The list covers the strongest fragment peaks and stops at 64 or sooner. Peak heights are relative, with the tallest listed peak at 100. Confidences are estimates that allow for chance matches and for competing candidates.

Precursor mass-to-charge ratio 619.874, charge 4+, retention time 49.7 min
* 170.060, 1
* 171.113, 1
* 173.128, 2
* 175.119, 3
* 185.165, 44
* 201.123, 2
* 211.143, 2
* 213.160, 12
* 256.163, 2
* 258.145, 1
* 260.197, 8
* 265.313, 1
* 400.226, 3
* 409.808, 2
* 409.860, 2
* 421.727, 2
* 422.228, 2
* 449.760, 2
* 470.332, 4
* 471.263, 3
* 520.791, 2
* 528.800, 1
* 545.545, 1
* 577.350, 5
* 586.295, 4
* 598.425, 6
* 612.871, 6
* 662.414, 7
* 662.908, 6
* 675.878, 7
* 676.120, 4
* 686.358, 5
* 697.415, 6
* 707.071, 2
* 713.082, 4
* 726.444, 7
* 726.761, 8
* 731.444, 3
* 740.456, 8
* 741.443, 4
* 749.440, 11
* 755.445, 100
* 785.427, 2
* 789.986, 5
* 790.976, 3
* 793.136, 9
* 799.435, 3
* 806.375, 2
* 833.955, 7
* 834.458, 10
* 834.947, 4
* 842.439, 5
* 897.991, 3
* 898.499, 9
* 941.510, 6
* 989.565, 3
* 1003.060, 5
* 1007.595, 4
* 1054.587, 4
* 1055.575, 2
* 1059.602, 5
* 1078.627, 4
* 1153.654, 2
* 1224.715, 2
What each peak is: 260.20 [y2 +LK], 470.33 [y4 +PI], 598.43 [y5 +K], 577.35 [y11^2], 612.87 [y12^2 +A], 662.41 [y13^2 +V], 740.46 [y15^2 +GV], 789.99 [y16^2 +V], 697.42 [y21^3], 726.44 [y22^3 +S], 755.45 [y23^3 +S], 793.14 [y24^3 +I], 213.16 [b2 +VI], 799.44 [b8], 400.23 [b8^2], 898.50 [b9 +V], 449.76 [b9^2], 1054.59 [b11 +VG], 1153.65 [b12 +V], 731.44 [y15-H2O^2], 185.17 [a2], 171.11 [AV internal], 173.13 [IS-CO internal], 201.12 [IS internal], 211.14 [PI internal], 256.16 [VVG internal]
Assignment: VISSANRAVVGVVAGGGRIDKPILK
Estimated probability: 0.99
Other candidates: none in contention
Chemical formula: C109H194N34O31
Cleavages seen: 14 of 24
Protein match: Large ribosomal subunit protein uL2 (Rpl8, P62918)
Protein positions: 157-181
Order not shown by the fragments: A5-A8, G15-D20, P22-I23, L24-K25

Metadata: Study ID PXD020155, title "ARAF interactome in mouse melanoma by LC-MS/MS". Material from Mus musculus was analysed. Sample details: strain: NRAS-mutated mouse melanoma cells; material: cultured melanoma cells; medium: HAM F-12 with 10% fetal bovine serum; extract: anti-ARAF immunoprecipitation, on-bead tryptic digest. Protein cleavage by trypsin. Note that the data were acquired on Q Exactive HF-X with HCD fragmentation.